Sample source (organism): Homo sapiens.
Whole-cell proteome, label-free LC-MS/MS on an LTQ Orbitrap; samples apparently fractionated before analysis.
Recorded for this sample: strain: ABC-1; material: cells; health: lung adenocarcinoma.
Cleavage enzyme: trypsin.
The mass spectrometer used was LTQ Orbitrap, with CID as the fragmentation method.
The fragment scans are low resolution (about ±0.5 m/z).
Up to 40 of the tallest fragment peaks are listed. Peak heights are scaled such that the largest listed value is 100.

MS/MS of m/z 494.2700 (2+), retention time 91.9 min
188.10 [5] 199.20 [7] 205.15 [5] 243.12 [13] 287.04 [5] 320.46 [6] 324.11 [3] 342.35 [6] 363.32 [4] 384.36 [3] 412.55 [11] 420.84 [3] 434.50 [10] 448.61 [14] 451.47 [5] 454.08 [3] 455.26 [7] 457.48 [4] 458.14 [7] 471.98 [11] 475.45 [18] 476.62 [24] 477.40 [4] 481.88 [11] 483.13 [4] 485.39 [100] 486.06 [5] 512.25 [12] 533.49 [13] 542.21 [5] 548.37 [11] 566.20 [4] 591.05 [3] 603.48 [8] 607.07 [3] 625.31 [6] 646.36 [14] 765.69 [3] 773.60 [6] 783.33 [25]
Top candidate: MPLIGLGTW, tentative; else MPILGLGTW, tentative
Mass alone cannot separate the I and L versions.
Measured neutral mass: 986.525 Da
Fragment matches (best match):
205.15,y1
324.11,b3-H2O
342.35,b3
363.32,y3
455.26,b4
485.39,p-H2O^2
512.25,b5
533.49,y5
625.31,b6
646.36,y6
783.33,b8